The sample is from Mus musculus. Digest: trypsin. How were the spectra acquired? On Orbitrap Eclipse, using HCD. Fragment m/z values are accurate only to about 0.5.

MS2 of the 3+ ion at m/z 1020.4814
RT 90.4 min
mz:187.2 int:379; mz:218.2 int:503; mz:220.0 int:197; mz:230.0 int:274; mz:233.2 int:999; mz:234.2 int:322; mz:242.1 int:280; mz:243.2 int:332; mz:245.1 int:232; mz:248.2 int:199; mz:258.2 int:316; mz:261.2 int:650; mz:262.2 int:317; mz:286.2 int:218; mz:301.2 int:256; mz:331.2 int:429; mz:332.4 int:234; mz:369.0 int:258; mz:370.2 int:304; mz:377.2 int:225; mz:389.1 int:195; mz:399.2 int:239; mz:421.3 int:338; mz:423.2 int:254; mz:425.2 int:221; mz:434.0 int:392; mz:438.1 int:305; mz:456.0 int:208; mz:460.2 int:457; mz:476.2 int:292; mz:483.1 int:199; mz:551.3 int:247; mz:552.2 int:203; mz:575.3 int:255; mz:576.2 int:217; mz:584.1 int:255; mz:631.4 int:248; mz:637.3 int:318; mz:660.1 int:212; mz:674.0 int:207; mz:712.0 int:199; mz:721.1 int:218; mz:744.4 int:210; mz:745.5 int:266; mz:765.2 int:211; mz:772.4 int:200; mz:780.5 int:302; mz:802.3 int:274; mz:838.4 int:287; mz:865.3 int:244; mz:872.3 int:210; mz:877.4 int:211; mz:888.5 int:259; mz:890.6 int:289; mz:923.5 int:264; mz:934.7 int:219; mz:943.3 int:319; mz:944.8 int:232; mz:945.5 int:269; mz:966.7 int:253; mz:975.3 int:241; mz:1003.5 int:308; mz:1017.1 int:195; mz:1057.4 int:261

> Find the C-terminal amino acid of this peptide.
Lysine (K)

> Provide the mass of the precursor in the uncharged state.
By the relation M = (m/z − 1.00728) × 3, M is 3058.422 Da.

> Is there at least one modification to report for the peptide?
Yes, the peptide is modified: carbamidomethylation on C3 and carbamidomethylation on C9.

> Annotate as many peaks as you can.
y2 +AK = 218.2 | y3 +L = 331.2 | y4 +E = 460.2 | y5 +D = 575.3 | y7 +GI = 745.5 | y9 +EE = 1003.5 | y14 2+ = 780.5 | y17 2+ +DVD = 944.8 | b2 +LF = 261.2 | b3 +C(+57.02) = 421.3 | b7 = 765.2 | a2 = 233.2 | a5 = 551.3

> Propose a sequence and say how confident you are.
LFC(+57.02)SADAVC(+57.02)FDVDSTVIREEGIDELAK
Estimated probability: 0.99